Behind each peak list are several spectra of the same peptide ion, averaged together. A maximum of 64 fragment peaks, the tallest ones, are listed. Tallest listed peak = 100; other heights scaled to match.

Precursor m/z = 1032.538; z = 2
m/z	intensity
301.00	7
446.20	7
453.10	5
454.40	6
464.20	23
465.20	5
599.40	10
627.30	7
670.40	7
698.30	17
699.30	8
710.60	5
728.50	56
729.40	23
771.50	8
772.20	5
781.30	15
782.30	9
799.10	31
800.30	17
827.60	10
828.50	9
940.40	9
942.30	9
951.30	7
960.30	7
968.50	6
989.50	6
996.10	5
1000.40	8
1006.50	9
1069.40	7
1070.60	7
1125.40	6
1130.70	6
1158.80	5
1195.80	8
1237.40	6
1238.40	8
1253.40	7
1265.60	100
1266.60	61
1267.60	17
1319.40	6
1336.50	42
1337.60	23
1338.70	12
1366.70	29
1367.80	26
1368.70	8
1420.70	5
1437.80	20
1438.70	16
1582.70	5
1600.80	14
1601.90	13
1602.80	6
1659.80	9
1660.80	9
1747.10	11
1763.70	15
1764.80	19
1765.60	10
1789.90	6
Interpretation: YHYYATPVELVPLLEEK
Estimated probability: 0.99
Mods: none; Theoretical neutral mass: 2063.0615 Da; Explained intensity: 73%; Source protein: Uncharacterized tRNA/rRNA methyltransferase LasT (lasT, P37005); Residues: 85-101; Taxon: Escherichia coli
Fragment ions: 301.00 = b2; 446.20 = b3-H2O; 464.20 = b3; 465.20 = b3 13C; 627.30 = b4; 670.40 = a5; 698.30 = b5; 699.30 = b5 13C; 728.50 = y6; 729.40 = y6 13C; 781.30 = b6-H2O; 782.30 = b6-H2O 13C; 799.10 = b6; 827.60 = y7; 940.40 = y8; 1069.40 = y9; 1237.40 = b10; 1265.60 = y11; 1266.60 = y11 13C; 1336.50 = b11; 1337.60 = b11 13C; 1366.70 = y12; 1367.80 = y12 13C; 1420.70 = y13-NH3; 1437.80 = y13; 1438.70 = y13 13C; 1582.70 = y14-H2O; 1600.80 = y14; 1601.90 = y14 13C; 1659.80 = b14; 1660.80 = b14 13C; 1763.70 = y15; 1764.80 = y15 13C

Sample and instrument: Sample from Escherichia coli. The method of fragmentation was CID. MS2 resolution: low (0.5 m/z tolerance).